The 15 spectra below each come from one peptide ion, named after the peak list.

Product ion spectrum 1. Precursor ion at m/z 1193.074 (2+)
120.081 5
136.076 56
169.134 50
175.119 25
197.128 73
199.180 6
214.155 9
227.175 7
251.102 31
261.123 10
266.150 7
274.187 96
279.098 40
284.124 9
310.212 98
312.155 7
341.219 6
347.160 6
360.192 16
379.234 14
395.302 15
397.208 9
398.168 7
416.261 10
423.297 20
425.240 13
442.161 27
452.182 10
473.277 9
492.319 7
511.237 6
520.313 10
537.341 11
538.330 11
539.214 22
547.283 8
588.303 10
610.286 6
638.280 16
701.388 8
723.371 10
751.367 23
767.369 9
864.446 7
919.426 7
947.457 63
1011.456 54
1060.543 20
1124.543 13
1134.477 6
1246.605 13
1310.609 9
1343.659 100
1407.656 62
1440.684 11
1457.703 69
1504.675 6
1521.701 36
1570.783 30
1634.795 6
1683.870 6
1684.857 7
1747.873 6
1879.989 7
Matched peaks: 175.119 is y1; 274.187 is y2; 547.283 is y5; 767.369 is y7; 1011.456 is y9; 1124.543 is y10; 1310.609 is y12; 1407.656 is y13; 1521.701 is y14; 1634.795 is y15; 1747.873 is y16; 279.098 is b2; 442.161 is b3; 539.214 is b4; 638.280 is b5; 751.367 is b6; 864.446 is b7; 947.457 is y9-CH4SO; 1060.543 is y10-CH4SO; 1246.605 is y12-CH4SO; 1343.659 is y13-CH4SO; 1457.703 is y14-CH4SO; 1504.675 is y14-NH3; 1570.783 is y15-CH4SO; 1683.870 is y16-CH4SO; 1879.989 is y18-CH4SO; 251.102 is a2; 610.286 is a5; 723.371 is a6; 284.124 is internal PGE; 310.212 is internal PVL; 341.219 is internal LIN; 360.192 is internal YPV; 397.208 is internal PGEI; 398.168 is internal NPGE; 423.297 is internal PVLI; 473.277 is internal YPVL; 537.341 is internal PVLIN; 136.076 is Imm-Y
Best hit: DYYPVLINPGEIPM(+15.99)GYASDVR, probability 0.99

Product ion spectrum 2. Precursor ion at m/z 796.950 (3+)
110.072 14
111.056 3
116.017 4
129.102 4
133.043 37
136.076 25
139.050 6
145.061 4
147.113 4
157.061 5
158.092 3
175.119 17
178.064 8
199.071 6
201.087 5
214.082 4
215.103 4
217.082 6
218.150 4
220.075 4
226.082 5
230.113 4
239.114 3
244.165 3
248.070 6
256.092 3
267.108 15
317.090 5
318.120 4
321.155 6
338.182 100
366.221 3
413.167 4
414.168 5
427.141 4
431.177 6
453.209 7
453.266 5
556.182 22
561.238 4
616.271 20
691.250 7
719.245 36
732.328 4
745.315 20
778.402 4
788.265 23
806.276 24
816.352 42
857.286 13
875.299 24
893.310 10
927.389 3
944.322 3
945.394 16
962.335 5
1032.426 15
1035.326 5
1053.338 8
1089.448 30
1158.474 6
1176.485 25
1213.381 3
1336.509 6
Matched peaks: 175.119 is y1; 338.182 is y2; 453.209 is y3; 616.271 is y4; 745.315 is y5; 816.352 is y6; 945.394 is y7; 1032.426 is y8; 1089.448 is y9; 1176.485 is y10; 1336.509 is y11; 267.108 is b2; 427.141 is b3; 556.182 is b4; 719.245 is b5; 806.276 is b6; 893.310 is b7; 1053.338 is b8; 1213.381 is b9; 158.092 is y1-NH3; 321.155 is y2-NH3; 927.389 is y7-H2O; 1158.474 is y10-H2O; 788.265 is b6-H2O; 875.299 is b7-H2O; 1035.326 is b8-H2O; 239.114 is a2; 691.250 is a5; 145.061 is internal SG; 199.071 is internal SE-H2O; 201.087 is internal EA; 217.082 is internal SE; 220.075 is internal SC(+57.02)-CO; 248.070 is internal SC(+57.02); 110.072 is Imm-H; 133.043 is Imm-C(cam); 136.076 is Imm-Y
Best hit: HEC(+57.02)EYSSC(+57.02)C(+57.02)SGSEAEYDYR, probability 0.99

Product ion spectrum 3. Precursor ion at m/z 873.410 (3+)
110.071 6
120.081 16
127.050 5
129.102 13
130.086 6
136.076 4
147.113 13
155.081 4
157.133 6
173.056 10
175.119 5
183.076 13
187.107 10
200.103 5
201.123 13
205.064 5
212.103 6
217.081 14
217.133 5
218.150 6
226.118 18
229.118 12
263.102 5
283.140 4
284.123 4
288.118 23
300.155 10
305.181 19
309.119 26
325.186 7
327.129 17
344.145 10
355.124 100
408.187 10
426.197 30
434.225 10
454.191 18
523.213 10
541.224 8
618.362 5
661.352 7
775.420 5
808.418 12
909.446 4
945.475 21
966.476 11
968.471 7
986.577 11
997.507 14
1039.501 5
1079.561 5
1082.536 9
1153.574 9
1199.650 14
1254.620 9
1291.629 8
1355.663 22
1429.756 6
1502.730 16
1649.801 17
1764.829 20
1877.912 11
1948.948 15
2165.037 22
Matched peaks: 147.113 is y1; 218.150 is y2; 305.181 is y3; 434.225 is y4; 661.352 is y6; 808.418 is y7; 945.475 is y8; 1082.536 is y9; 1153.574 is y10; 1254.620 is y11; 1355.663 is y12; 1502.730 is y13; 1649.801 is y14; 1764.829 is y15; 1877.912 is y16; 1948.948 is y17; 1039.501 is y18++; 2165.037 is y19; 183.076 is b2; 355.124 is b4; 454.191 is b5; 541.224 is b6; 129.102 is y1-H2O; 130.086 is y1-NH3; 201.123 is y2-NH3; 966.476 is y17-NH3++; 523.213 is b6-H2O; 155.081 is a2; 212.103 is a3; 327.129 is a4; 426.197 is a5; 173.056 is internal GD; 187.107 is internal VS; 217.081 is internal SE; 229.118 is internal ID; 263.102 is internal DF; 288.118 is internal SEA; 300.155 is internal AID; 110.071 is Imm-H; 120.081 is Imm-F
Best hit: (-17.03)-QAGDVSEAIDFFTTAHHFNIESAK, probability 0.99

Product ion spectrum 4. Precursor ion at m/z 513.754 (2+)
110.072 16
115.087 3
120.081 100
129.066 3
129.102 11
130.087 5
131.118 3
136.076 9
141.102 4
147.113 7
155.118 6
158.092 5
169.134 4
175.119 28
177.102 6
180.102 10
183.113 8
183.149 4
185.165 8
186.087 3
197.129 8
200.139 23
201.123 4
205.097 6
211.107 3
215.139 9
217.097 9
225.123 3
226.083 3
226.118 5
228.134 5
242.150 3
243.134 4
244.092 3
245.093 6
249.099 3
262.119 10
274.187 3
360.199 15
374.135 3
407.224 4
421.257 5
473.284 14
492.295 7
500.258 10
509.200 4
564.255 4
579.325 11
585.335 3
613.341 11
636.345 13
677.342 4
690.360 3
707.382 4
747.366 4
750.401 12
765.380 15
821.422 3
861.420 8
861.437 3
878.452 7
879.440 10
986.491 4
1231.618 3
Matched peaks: 175.119 is y1; 360.199 is y3; 473.284 is y4; 636.345 is y5; 765.380 is y6; 879.440 is y7; 262.119 is b2; 158.092 is y1-NH3; 861.420 is y7-H2O; 245.093 is b2-NH3; 374.135 is b3-NH3; 186.087 is internal GQ; 226.083 is internal NE-H2O; 244.092 is internal NE; 120.081 is Imm-F; 136.076 is Imm-Y
Best hit: FNEYIGQR, probability 0.99

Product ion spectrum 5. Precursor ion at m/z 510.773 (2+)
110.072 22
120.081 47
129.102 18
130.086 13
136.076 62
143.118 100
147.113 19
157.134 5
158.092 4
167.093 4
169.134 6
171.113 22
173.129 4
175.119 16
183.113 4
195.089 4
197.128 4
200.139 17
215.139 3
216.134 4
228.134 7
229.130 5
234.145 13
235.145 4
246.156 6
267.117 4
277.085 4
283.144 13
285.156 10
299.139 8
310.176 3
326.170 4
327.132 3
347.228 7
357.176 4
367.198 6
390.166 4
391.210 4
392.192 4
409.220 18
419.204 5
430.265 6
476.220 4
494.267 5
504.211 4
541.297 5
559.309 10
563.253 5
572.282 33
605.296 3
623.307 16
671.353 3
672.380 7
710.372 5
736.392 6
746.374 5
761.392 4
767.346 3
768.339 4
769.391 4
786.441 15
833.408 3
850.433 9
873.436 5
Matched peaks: 147.113 is y1; 234.145 is y2; 347.228 is y3; 494.267 is y4; 623.307 is y5; 736.392 is y6; 850.433 is y7; 171.113 is b2; 285.156 is b3; 129.102 is y1-H2O; 130.086 is y1-NH3; 216.134 is y2-H2O; 430.265 is y4-CH4SO; 559.309 is y5-CH4SO; 605.296 is y5-H2O; 833.408 is y7-NH3; 769.391 is b7-H2O; 143.118 is a2; 357.176 is internal NIE; 390.166 is internal IEM(+15.99); 504.211 is internal NIEM(+15.99)
Best hit: GINIEM(+15.99)LSK, probability 0.99

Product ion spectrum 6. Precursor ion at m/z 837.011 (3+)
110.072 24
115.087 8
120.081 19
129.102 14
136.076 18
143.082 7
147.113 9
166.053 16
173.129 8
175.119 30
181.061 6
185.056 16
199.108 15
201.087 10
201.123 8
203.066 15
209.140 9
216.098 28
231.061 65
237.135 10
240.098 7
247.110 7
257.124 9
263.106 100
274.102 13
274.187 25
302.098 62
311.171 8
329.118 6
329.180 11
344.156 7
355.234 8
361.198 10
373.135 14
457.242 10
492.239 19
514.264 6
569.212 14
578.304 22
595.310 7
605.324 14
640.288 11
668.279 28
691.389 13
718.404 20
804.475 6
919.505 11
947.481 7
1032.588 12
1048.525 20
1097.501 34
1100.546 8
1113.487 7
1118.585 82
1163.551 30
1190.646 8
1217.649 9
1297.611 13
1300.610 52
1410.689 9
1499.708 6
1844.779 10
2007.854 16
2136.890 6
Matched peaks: 175.119 is y1; 361.198 is y2; 492.239 is y3; 605.324 is y4; 718.404 is y5; 947.481 is y7; 1048.525 is y8; 1163.551 is y9; 1300.610 is y10; 1499.708 is y12; 1844.779 is y15; 2007.854 is y16; 2136.890 is y17; 231.061 is b2; 302.098 is b3; 373.135 is b4; 203.066 is a2; 274.102 is a3; 110.072 is Imm-H; 136.076 is Imm-Y
Best hit: DDAAEYDDDAQHDTNDIIMWR, probability 0.99

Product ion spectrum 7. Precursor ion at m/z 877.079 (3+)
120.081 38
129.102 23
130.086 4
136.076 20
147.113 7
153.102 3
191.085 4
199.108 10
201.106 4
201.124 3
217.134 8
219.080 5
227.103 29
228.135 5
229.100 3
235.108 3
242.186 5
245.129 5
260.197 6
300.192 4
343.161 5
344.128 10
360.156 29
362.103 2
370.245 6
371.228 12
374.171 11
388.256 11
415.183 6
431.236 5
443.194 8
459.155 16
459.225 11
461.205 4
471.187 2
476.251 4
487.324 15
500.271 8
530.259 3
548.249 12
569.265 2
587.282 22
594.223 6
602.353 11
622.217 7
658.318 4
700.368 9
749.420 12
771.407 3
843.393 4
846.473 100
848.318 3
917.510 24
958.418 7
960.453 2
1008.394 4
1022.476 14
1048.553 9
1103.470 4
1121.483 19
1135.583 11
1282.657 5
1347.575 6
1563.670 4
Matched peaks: 147.113 is y1; 260.197 is y2; 388.256 is y3; 487.324 is y4; 602.353 is y5; 749.420 is y6; 846.473 is y7; 917.510 is y8; 1048.553 is y9; 1135.583 is y10; 1282.657 is y11; 242.186 is b2; 371.228 is b3; 500.271 is b4; 843.393 is b7; 958.418 is b8; 1121.483 is b9; 1347.575 is b11; 129.102 is y1-H2O; 130.086 is y1-NH3; 370.245 is y3-H2O; 1103.470 is b9-H2O; 1563.670 is b13-H2O; 191.085 is internal SM-CO; 199.108 is internal EP-CO; 201.106 is internal PM-CO; 217.134 is internal PF-CO; 219.080 is internal SM; 227.103 is internal EP; 228.135 is internal VQ; 229.100 is internal PM; 235.108 is internal FS; 245.129 is internal PF; 343.161 is internal DVQ; 344.128 is internal PMD; 360.156 is internal PFD; 362.103 is internal MDD; 374.171 is internal PEF; 459.155 is internal PMDD; 459.225 is internal PFDV; 461.205 is internal PEFS; 587.282 is internal PFDVQ; 622.217 is internal PMDDY; 700.368 is internal PFDVQI; 120.081 is Imm-F; 136.076 is Imm-Y
Best hit: IKEEPMDDYPEFSMAPFDVQIK, probability 0.99

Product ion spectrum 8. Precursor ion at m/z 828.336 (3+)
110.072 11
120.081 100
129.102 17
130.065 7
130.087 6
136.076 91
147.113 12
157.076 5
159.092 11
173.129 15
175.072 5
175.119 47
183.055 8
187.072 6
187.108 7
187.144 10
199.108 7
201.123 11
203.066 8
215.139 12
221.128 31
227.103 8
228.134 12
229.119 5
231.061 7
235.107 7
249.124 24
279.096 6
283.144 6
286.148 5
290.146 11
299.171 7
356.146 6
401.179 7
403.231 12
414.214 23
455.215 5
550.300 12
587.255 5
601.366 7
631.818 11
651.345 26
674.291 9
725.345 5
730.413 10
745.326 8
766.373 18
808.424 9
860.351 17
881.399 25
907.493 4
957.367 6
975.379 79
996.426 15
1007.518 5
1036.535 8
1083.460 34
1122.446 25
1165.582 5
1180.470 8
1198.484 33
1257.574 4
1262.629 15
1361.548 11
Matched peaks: 175.119 is y1; 290.146 is y2; 403.231 is y3; 550.300 is y4; 651.345 is y5; 766.373 is y6; 881.399 is y7; 996.426 is y8; 1083.460 is y9; 1198.484 is y10; 1361.548 is y11; 286.148 is b2; 401.179 is b3; 587.255 is b4; 674.291 is b5; 745.326 is b6; 860.351 is b7; 975.379 is b8; 1122.446 is b9; 1180.470 is y10-H2O; 957.367 is b8-H2O; 175.072 is internal DS-CO; 187.072 is internal AD; 201.123 is internal LD-CO; 203.066 is internal DS; 221.128 is internal TF-CO; 229.119 is internal LD; 231.061 is internal DD; 249.124 is internal TF; 279.096 is internal YD; 120.081 is Imm-F; 136.076 is Imm-Y; 159.092 is Imm-W
Best hit: ERDWSADDFYDSDDDTFLDR, probability 0.99

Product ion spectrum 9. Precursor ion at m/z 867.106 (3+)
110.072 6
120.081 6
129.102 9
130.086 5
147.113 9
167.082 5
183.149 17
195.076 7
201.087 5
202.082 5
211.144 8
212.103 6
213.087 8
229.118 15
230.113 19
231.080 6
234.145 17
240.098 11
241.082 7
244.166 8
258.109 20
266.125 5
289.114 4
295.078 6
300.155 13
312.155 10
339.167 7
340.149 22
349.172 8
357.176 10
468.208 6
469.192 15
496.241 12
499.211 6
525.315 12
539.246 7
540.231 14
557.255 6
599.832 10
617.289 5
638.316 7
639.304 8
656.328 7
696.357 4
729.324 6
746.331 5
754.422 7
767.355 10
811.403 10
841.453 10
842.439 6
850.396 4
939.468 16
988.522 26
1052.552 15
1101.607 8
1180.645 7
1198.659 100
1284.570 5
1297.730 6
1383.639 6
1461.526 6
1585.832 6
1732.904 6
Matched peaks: 147.113 is y1; 525.315 is y4; 754.422 is y6; 841.453 is y7; 988.522 is y8; 1101.607 is y9; 1198.659 is y10; 599.832 is y10++; 1297.730 is y11; 1585.832 is y14; 258.109 is b2; 357.176 is b3; 557.255 is b5; 656.328 is b6; 129.102 is y1-H2O; 130.086 is y1-NH3; 1180.645 is y10-H2O; 240.098 is b2-H2O; 241.082 is b2-NH3; 339.167 is b3-H2O; 340.149 is b3-NH3; 468.208 is b4-H2O; 469.192 is b4-NH3; 539.246 is b5-H2O; 540.231 is b5-NH3; 638.316 is b6-H2O; 639.304 is b6-NH3; 767.355 is b7-H2O; 1284.570 is b12-H2O; 1383.639 is b13-H2O; 230.113 is a2; 183.149 is internal PI-CO; 201.087 is internal EA; 202.082 is internal SN; 211.144 is internal PI; 229.118 is internal EV; 266.125 is internal QH; 289.114 is internal SSN; 300.155 is internal VEA; 110.072 is Imm-H; 120.081 is Imm-F
Best hit: QEVEAVETQSSNVPIFSTQHQIK, probability 0.99

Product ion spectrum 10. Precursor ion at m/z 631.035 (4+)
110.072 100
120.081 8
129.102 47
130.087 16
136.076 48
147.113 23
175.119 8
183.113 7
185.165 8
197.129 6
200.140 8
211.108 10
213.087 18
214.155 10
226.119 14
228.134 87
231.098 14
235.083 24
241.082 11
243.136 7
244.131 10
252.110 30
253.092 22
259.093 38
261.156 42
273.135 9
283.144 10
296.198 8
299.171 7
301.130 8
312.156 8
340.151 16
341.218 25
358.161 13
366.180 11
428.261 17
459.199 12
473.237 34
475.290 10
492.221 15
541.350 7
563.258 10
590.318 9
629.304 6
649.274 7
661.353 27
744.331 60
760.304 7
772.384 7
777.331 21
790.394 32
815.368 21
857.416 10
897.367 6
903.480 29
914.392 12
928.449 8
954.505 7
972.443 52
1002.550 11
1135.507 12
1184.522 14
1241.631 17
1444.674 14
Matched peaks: 147.113 is y1; 261.156 is y2; 473.237 is y4; 1444.674 is y12; 1135.507 is y18++; 252.110 is b2; 649.274 is b5; 777.331 is b6; 914.392 is b7; 129.102 is y1-H2O; 130.087 is y1-NH3; 244.131 is y2-NH3; 235.083 is b2-NH3; 760.304 is b6-NH3; 897.367 is b7-NH3; 629.304 is internal PYRPD; 110.072 is Imm-H; 120.081 is Imm-F; 136.076 is Imm-Y
Best hit: NHSFYQHYPYRPDLDDPDNK, probability 0.90

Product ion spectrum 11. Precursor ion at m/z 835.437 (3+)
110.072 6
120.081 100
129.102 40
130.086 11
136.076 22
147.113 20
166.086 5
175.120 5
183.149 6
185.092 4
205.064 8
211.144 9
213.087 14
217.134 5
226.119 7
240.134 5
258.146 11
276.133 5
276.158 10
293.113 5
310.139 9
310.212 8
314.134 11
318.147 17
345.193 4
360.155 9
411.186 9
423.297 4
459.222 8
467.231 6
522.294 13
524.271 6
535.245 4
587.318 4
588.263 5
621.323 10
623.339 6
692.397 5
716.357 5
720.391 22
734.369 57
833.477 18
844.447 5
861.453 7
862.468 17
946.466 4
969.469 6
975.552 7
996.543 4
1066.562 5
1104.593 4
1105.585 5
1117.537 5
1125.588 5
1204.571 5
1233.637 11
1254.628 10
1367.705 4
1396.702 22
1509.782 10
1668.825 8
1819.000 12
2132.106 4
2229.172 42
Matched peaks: 147.113 is y1; 276.158 is y2; 522.294 is y4; 734.369 is y6; 862.468 is y7; 975.552 is y8; 1104.593 is y9; 1233.637 is y10; 1396.702 is y11; 1509.782 is y12; 1819.000 is y15; 2132.106 is y18; 1066.562 is y18++; 276.133 is b3; 2229.172 is b20; 129.102 is y1-H2O; 130.086 is y1-NH3; 258.146 is y2-H2O; 716.357 is y6-H2O; 844.447 is y7-H2O; 183.149 is internal PL-CO; 185.092 is internal PD-CO; 211.144 is internal PL; 213.087 is internal PD; 293.113 is internal YE; 310.139 is internal PPD; 310.212 is internal PLV; 314.134 is internal PDT; 360.155 is internal PDF; 411.186 is internal PPDT; 423.297 is internal PLVL; 459.222 is internal PDFV; 524.271 is internal PDTPL; 535.245 is internal LYEE; 588.263 is internal PDFVE; 621.323 is internal PPDTPL; 623.339 is internal PDTPLV; 120.081 is Imm-F; 136.076 is Imm-Y
Best hit: AGFPPDTPLVLYEEIKPDFVEK, probability 0.99

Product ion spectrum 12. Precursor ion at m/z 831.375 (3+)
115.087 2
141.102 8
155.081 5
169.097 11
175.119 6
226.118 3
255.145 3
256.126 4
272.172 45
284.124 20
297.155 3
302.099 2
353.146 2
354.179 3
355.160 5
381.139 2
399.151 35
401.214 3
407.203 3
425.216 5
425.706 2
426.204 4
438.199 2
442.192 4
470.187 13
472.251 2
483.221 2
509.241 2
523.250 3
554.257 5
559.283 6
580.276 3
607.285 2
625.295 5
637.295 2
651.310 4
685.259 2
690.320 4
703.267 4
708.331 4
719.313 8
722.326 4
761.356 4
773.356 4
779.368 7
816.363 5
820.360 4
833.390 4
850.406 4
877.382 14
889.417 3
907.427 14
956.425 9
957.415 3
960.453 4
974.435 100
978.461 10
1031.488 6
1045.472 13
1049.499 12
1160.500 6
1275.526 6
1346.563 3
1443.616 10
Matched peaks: 175.119 is y1; 272.172 is y2; 401.214 is y3; 472.251 is y4; 559.283 is y5; 719.313 is y6; 820.360 is y7; 877.382 is y8; 974.435 is y9; 1045.472 is y10; 1160.500 is y11; 1275.526 is y12; 1346.563 is y13; 1443.616 is y14; 354.179 is b5; 425.216 is b6; 637.295 is b8; 708.331 is b9; 779.368 is b10; 850.406 is b11; 907.427 is b12; 978.461 is b13; 1049.499 is b14; 255.145 is y2-NH3; 956.425 is y9-H2O; 957.415 is y9-NH3; 407.203 is b6-H2O; 690.320 is b9-H2O; 761.356 is b10-H2O; 889.417 is b12-H2O; 960.453 is b13-H2O; 1031.488 is b14-H2O; 141.102 is internal PA-CO; 155.081 is internal GP; 169.097 is internal PA; 226.118 is internal AGP; 284.124 is internal APD; 297.155 is internal AGPA; 302.099 is internal ADD; 355.160 is internal APDA; 399.151 is internal PADD; 470.187 is internal PADDA; 483.221 is internal PDAAAG; 523.250 is internal PAPDAA
Best hit: AGAGPAPDAAAGAAPADDAPGTC(+57.02)SAEPR, probability 0.99

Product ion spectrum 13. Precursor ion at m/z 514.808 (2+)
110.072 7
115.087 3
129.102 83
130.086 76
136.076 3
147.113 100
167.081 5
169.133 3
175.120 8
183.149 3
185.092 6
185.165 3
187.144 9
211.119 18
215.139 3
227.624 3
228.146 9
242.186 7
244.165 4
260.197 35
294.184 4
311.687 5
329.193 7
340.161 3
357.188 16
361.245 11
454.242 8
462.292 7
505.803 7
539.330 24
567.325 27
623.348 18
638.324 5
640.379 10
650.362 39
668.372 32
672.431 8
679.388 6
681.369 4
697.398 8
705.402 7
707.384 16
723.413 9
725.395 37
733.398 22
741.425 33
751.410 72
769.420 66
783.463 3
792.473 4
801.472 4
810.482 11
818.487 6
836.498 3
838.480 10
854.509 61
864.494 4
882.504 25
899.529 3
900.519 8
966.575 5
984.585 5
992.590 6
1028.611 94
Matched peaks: 147.113 is y1; 260.197 is y2; 361.245 is y3; 462.292 is y4; 672.431 is y6; 801.472 is y7; 228.146 is b2; 357.188 is b3; 454.242 is b4; 227.624 is b4++; 567.325 is b5; 668.372 is b6; 769.420 is b7; 882.504 is b8; 129.102 is y1-H2O; 130.086 is y1-NH3; 242.186 is y2-H2O; 783.463 is y7-H2O; 211.119 is b2-NH3; 340.161 is b3-NH3; 650.362 is b6-H2O; 751.410 is b7-H2O; 864.494 is b8-H2O; 329.193 is a3; 539.330 is a5; 640.379 is a6; 741.425 is a7; 854.509 is a8; 505.803 is parent-H2O++; 1028.611 is parent; 187.144 is internal LT-CO; 215.139 is internal LT
Best hit: AREPLTTLK, probability 0.99

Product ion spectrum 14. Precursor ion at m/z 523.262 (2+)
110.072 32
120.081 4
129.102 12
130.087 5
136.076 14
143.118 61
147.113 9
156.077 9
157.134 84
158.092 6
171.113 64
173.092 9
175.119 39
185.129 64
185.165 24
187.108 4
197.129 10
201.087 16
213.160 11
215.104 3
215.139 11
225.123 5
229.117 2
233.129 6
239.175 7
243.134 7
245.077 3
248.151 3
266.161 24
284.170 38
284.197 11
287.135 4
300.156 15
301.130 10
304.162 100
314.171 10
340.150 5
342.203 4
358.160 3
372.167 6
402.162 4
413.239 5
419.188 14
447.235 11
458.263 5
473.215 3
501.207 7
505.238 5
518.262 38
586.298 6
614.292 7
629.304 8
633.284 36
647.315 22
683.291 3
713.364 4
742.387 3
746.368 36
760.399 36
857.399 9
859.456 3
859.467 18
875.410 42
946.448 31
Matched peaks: 175.119 is y1; 304.162 is y2; 419.188 is y3; 518.262 is y4; 633.284 is y5; 746.368 is y6; 875.410 is y7; 946.448 is y8; 171.113 is b2; 300.156 is b3; 413.239 is b4; 158.092 is y1-NH3; 287.135 is y2-NH3; 402.162 is y3-NH3; 857.399 is y7-H2O; 143.118 is a2; 173.092 is internal AE-CO; 187.108 is internal DV-CO; 201.087 is internal AE; 215.104 is internal DV; 215.139 is internal EL-CO; 225.123 is internal EL-H2O; 229.117 is internal LD; 243.134 is internal EL; 245.077 is internal DE; 314.171 is internal AEL; 340.150 is internal ELD-H2O; 358.160 is internal ELD
Best hit: VAELDVDER, probability 0.99

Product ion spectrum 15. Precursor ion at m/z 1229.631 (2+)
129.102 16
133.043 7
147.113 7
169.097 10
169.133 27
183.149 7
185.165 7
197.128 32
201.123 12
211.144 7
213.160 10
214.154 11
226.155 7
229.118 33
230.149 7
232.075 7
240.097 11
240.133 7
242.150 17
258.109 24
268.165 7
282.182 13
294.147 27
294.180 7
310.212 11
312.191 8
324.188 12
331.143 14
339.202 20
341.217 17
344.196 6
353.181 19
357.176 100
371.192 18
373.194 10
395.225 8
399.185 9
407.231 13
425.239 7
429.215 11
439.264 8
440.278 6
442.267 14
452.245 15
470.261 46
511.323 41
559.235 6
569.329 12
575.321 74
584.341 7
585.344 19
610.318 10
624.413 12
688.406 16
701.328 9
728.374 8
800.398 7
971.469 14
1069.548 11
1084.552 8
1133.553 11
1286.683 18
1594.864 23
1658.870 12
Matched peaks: 147.113 is y1; 294.147 is y2; 407.231 is y3; 575.321 is y5; 688.406 is y6; 1133.553 is y10; 1658.870 is y15; 229.118 is b2; 357.176 is b3; 470.261 is b4; 569.329 is b5; 800.398 is b7; 129.102 is y1-H2O; 230.149 is y2-CH4SO; 511.323 is y5-CH4SO; 1069.548 is y10-CH4SO; 1594.864 is y15-CH4SO; 452.245 is b4-H2O; 201.123 is a2; 442.267 is a4; 282.182 is internal APL; 294.180 is internal PLT-H2O; 312.191 is internal PLT; 331.143 is internal VC(+57.02)A; 341.217 is internal QLV; 353.181 is internal EQL-H2O; 371.192 is internal EQL; 429.215 is internal PAIM(+15.99); 133.043 is Imm-C(cam)
Best hit: VEQLVC(+57.02)APLTTISDQDLPAIM(+15.99)K, probability 0.99

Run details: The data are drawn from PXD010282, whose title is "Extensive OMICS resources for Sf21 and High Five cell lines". Species listed for the study: Spodoptera frugiperda and Trichoplusia ni. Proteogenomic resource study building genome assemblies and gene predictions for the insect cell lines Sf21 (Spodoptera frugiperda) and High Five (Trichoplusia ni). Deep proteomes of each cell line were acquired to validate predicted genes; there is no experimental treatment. Protease for the digest: trypsin. These are deconvoluted peaks, so an ion of higher charge, the precursor included, can appear at its 1+ m/z.